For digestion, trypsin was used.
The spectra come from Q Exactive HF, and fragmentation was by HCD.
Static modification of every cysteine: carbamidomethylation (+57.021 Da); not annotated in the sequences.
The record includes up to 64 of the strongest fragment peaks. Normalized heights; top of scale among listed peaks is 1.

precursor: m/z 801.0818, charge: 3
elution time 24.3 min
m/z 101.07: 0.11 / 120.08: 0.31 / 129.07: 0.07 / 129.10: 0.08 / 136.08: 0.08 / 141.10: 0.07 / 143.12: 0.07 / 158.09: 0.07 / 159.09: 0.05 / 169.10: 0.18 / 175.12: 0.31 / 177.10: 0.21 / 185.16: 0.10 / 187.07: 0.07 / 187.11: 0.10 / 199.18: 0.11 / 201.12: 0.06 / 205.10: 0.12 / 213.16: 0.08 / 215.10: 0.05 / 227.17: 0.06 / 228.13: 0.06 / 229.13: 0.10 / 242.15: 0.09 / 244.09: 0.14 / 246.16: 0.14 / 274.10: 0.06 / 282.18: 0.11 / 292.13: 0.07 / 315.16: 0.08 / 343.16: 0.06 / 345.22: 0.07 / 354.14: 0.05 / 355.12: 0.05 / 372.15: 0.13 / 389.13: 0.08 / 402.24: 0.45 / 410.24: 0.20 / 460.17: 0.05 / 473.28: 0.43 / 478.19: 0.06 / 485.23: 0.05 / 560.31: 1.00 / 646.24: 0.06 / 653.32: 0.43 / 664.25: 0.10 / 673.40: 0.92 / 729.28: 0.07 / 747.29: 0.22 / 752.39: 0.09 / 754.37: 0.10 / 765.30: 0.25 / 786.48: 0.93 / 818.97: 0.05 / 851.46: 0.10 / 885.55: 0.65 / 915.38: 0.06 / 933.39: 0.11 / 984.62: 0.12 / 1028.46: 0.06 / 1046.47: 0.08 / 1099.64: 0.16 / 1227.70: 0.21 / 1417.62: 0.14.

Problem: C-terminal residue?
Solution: R (arginine).

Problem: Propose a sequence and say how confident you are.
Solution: GFSGEDATPALQGADVVLISAGVAR, probability 0.99

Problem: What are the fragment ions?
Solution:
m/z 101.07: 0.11 [imm(Q)] / 120.08: 0.31 [imm(F)] / 129.07: 0.07 [internal GA] / 129.10: 0.08 [n/a] / 136.08: 0.08 [n/a] / 141.10: 0.07 [internal PA-CO] / 143.12: 0.07 [n/a] / 158.09: 0.07 [y1-NH3] / 159.09: 0.05 [n/a] / 169.10: 0.18 [internal PA] / 175.12: 0.31 [y1] / 177.10: 0.21 [a2] / 185.16: 0.10 [internal VL-CO] / 187.07: 0.07 [internal GE] / 187.11: 0.10 [internal DV-CO] / 199.18: 0.11 [internal LI-CO] / 201.12: 0.06 [internal IS] / 205.10: 0.12 [b2] / 213.16: 0.08 [internal VL] / 215.10: 0.05 [internal DV] / 227.17: 0.06 [internal LI] / 228.13: 0.06 [internal AGV] / 229.13: 0.10 [y2-NH3] / 242.15: 0.09 [internal LQ] / 244.09: 0.14 [internal GAD] / 246.16: 0.14 [y2] / 274.10: 0.06 [n/a] / 282.18: 0.11 [internal PAL] / 292.13: 0.07 [b3] / 315.16: 0.08 [internal SAGV] / 343.16: 0.06 [internal GADV] / 345.22: 0.07 [y3] / 354.14: 0.05 [n/a] / 355.12: 0.05 [n/a] / 372.15: 0.13 [internal QGAD] / 389.13: 0.08 [internal SGED] / 402.24: 0.45 [y4] / 410.24: 0.20 [internal PALQ] / 460.17: 0.05 [n/a] / 473.28: 0.43 [y5] / 478.19: 0.06 [b5] / 485.23: 0.05 [n/a] / 560.31: 1.00 [y6] / 646.24: 0.06 [b7-H2O] / 653.32: 0.43 [n/a] / 664.25: 0.10 [b7] / 673.40: 0.92 [y7] / 729.28: 0.07 [n/a] / 747.29: 0.22 [b8-H2O] / 752.39: 0.09 [n/a] / 754.37: 0.10 [n/a] / 765.30: 0.25 [b8] / 786.48: 0.93 [y8] / 818.97: 0.05 [y17^2] / 851.46: 0.10 [n/a] / 885.55: 0.65 [y9] / 915.38: 0.06 [b10-H2O] / 933.39: 0.11 [b10] / 984.62: 0.12 [y10] / 1028.46: 0.06 [b11-H2O] / 1046.47: 0.08 [b11] / 1099.64: 0.16 [y11] / 1227.70: 0.21 [y13] / 1417.62: 0.14 [b15].

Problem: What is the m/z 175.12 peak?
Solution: m/z 175.12 corresponds to y1, i.e. the last residue (R), charge 1+.

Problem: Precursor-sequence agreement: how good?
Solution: By calculation the m/z is 801.0834, which means an error of -2.1 ppm.

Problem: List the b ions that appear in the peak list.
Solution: b2, b3, b5, b7, b8, b10, b11 and b15.